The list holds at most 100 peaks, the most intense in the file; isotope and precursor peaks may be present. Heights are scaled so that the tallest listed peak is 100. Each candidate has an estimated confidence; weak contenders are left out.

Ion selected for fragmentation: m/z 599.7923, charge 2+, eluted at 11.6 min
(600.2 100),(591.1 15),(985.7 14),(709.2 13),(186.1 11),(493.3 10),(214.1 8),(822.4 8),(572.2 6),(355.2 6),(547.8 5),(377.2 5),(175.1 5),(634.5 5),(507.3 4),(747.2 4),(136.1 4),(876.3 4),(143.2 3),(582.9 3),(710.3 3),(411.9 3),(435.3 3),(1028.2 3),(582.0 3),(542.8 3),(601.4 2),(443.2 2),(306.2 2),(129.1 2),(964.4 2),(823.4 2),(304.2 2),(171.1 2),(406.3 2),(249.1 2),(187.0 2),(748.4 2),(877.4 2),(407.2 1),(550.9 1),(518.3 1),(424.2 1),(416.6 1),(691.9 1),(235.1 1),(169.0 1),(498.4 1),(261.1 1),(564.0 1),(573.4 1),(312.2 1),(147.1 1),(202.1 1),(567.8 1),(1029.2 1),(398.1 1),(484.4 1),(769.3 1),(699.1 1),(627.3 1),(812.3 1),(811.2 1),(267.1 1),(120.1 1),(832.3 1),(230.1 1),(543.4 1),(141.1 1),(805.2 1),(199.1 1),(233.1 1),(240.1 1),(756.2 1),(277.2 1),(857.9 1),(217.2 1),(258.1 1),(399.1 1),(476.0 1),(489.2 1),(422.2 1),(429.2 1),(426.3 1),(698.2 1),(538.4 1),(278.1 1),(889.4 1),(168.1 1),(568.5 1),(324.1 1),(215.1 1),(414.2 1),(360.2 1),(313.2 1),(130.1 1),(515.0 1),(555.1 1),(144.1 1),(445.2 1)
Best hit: NVYLHEMHR (very strong, 99%)
Mods: none; Theoretical neutral mass: 1197.5713 Da; Precursor mass error: -1.1 ppm; Measured neutral mass: 1197.570 Da; Stretches of unproven order: none
Peak labels:
* 591.1 = precursor-H2O^2
* 709.2 = y5
* 186.1 = a2
* 493.3 = y7^2
* 214.1 = b2
* 822.4 = y6
* 572.2 = y4
* 355.2 = y5^2
* 377.2 = b3
* 175.1 = y1
* 136.1 = immonium Y
* 710.3 = y5 M+1
* 411.9 = y6^2
* 542.8 = y8^2
* 443.2 = y3
* 823.4 = y6 M+1
* 573.4 = y4 M+1
* 312.2 = y2
* 627.3 = b5
* 360.2 = b3-NH3

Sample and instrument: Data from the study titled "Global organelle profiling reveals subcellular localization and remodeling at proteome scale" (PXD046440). Organisms in this study: Homo sapiens and Human coronavirus OC43. Experimental condition: strain: HEK293; material: cells. Digestion protease: trypsin. Mass spectrometer Orbitrap Fusion Lumos, fragmentation HCD. Fragment m/z values are accurate only to about 0.5.